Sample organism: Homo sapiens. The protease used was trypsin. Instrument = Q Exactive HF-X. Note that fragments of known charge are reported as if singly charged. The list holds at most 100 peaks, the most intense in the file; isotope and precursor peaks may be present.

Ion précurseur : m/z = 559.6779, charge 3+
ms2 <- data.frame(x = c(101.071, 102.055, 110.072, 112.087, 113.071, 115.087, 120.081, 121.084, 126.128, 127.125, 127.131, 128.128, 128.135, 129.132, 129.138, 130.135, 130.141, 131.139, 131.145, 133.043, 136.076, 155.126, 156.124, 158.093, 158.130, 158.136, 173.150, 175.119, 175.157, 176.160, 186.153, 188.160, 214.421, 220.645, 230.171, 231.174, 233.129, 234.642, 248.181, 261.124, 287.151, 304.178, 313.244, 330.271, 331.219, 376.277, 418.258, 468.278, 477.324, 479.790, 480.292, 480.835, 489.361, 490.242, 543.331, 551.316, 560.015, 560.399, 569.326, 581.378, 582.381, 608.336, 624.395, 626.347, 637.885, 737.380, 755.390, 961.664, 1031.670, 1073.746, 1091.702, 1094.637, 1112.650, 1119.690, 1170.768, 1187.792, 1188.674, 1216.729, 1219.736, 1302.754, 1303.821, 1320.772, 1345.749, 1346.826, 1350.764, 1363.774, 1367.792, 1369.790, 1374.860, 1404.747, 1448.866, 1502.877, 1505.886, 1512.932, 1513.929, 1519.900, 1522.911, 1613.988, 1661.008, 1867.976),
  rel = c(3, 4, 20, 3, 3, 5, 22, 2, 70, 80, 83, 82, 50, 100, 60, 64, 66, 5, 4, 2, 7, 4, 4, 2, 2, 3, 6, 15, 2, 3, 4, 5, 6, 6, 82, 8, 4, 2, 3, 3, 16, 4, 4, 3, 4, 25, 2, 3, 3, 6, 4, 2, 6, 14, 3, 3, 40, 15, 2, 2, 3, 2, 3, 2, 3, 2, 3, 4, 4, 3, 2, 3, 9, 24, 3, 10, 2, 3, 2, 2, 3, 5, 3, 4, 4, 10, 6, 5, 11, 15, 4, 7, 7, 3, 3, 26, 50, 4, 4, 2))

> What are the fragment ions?
376.277  y1 +K(+229.16)
489.361  y2 +L
480.835  y4²⁺ +NK(+229.16)
1073.746  y5 +L
1187.792  y6 +N
304.178  b2 +FR
490.242  b4 +AD
1188.674  b8
1170.768  y6-NH3
1512.932  y9-NH3
287.151  b2-NH3
112.087  immonium R-NH3
120.081  immonium F
230.171  cleaved tag
126.128  reporter ion
127.125  reporter ion
127.131  reporter ion
128.128  reporter ion
128.135  reporter ion
129.132  reporter ion
129.138  reporter ion
130.135  reporter ion
130.141  reporter ion
131.139  reporter ion
131.145  reporter ion
121.084  immonium F M+1
231.174  cleaved tag M+1
1513.929  y9-NH3 M+1

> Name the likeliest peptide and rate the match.
FRADNLNK(+229.16)LK(+229.16), probability 99%

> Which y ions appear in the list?
y1, y2, y4, y5 and y6.